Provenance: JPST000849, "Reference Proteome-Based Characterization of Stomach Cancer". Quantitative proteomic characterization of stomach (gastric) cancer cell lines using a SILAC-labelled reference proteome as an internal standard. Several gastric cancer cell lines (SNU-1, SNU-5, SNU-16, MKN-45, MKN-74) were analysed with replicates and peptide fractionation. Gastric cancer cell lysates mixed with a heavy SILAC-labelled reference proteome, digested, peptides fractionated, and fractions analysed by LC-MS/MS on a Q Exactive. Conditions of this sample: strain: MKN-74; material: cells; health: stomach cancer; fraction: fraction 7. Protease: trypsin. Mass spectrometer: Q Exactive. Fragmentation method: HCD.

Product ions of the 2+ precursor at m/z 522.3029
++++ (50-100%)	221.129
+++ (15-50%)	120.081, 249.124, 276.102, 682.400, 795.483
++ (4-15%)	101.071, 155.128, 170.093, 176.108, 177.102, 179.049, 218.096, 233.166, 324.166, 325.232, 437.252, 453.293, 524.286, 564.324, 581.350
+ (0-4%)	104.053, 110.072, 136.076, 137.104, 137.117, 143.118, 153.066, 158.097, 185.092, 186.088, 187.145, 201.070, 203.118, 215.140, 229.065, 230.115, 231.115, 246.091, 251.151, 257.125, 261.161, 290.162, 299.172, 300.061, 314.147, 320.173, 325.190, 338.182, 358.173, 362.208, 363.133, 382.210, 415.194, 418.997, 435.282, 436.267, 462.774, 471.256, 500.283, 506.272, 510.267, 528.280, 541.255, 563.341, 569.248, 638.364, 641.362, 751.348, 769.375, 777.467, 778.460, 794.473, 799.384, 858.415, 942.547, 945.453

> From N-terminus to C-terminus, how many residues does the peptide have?
9 amino acid residues.

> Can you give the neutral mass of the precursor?
Take the m/z, subtract 1.00728, multiply what remains by 2, and you get 1042.591 Da.

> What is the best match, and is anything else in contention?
{"TFITQQGIK[+8.0142]": "secure, 99%"}

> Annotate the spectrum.
221.129 is a2, 795.483 is y7, 682.400 is y6, 249.124 is b2, 120.081 is imm. F, 101.071 is imm. Q, 325.232 is y3, 453.293 is y4, 581.350 is y5, 233.166 is int(FI-CO), 155.128 is y1, 564.324 is y5-NH3, 436.267 is y4-NH3, 415.194 is int(TQQG), 230.115 is int(TQ), 777.467 is y7-H2O, 435.282 is y4-H2O, 942.547 is y8, 358.173 is int(TQQ), 215.140 is int(IT), 778.460 is y7-NH3, 137.117 is y1-H2O, 299.172 is int(QGI), 257.125 is int(QQ), 231.115 is b2-H2O, 187.145 is int(IT-CO), 261.161 is int(FI), 471.256 is int(ITQQ), 362.208 is b3, 186.088 is int(QG), 314.147 is int(QQG), 462.774 is y8-H2O++